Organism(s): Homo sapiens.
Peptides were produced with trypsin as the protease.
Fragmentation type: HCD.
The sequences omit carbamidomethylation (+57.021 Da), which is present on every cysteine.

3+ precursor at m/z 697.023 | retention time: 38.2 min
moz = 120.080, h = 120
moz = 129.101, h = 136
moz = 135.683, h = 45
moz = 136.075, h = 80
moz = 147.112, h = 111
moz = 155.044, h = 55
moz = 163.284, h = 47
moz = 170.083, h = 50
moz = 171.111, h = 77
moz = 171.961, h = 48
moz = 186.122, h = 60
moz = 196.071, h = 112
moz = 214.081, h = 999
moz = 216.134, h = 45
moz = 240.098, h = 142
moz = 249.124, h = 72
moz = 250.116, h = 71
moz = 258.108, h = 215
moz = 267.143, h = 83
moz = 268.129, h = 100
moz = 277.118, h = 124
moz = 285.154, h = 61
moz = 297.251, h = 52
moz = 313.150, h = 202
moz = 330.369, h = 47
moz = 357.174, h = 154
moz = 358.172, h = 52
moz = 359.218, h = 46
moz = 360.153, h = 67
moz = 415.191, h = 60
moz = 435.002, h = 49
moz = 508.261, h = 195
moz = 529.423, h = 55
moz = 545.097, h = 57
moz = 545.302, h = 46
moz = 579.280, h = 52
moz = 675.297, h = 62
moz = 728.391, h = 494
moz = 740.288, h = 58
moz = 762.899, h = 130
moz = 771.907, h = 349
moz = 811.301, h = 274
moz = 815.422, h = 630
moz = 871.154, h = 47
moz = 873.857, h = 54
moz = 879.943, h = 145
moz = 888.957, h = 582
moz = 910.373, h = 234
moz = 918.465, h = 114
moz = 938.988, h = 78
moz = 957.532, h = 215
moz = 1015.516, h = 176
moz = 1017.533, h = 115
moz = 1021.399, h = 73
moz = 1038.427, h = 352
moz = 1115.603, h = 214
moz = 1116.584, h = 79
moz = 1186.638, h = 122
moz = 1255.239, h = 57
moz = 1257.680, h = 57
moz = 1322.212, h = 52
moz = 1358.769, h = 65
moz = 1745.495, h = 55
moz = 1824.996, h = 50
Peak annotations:
120.080: immonium F
129.101: y1-18
147.112: y1
171.111: int. GL
196.071: b2-18
214.081: b2
285.154: a3
313.150: b3
357.174: int. SPTA
728.391: y15^2
762.899: y16-18^2
771.907: y16^2
815.422: y17^2
888.957: y18^2
957.532: y9
1115.603: y11
1186.638: y12
1257.680: y13
Assignment: [+42.0106]-GNVFSSPTAAGTPNKETAGLK
How sure: 99%
Modified residues: acetylation on the N-terminus
Neutral mass: 2088.047 Da
Residues the ladder does not order: G1-N2, P7-T8, G11-T12, P13-L20